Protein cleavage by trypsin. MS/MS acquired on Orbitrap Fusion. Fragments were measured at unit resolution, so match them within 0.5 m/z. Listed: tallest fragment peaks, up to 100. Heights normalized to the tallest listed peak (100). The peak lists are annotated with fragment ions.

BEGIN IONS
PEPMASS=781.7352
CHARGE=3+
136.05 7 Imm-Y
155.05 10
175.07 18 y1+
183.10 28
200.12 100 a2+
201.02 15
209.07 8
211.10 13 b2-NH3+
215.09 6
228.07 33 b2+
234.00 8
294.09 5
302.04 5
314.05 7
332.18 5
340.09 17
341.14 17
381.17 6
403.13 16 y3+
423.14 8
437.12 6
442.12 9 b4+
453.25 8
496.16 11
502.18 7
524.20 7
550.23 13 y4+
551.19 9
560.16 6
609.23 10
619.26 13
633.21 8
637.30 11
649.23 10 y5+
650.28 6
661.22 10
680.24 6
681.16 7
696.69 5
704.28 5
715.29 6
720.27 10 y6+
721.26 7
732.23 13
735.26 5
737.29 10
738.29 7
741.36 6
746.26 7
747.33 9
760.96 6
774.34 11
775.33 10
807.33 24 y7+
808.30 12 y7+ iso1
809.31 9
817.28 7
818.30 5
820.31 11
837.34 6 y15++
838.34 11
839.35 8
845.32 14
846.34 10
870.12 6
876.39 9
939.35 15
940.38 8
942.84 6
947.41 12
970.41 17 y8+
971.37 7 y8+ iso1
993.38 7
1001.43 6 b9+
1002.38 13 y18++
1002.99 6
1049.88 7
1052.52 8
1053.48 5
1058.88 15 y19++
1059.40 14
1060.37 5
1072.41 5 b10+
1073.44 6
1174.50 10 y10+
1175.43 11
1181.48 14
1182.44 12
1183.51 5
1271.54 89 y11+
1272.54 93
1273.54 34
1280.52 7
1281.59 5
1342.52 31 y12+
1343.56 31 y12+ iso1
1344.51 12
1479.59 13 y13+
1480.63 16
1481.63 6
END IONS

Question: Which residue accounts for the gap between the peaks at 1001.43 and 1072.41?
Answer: The distance between the peaks is 70.98, which fits the residue mass of alanine (A), 71.04.

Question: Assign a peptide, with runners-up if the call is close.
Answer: {"NILTEVGHHAPGFYSAVFLDR": "99%"}

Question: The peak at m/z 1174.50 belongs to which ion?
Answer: m/z 1174.50 = y10+; the last 10 residues (GFYSAVFLDR), charge 1+.

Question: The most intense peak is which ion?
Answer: m/z 200.12 is assigned as a2+, that is, the first 2 residues (NI), charge 1+, minus CO.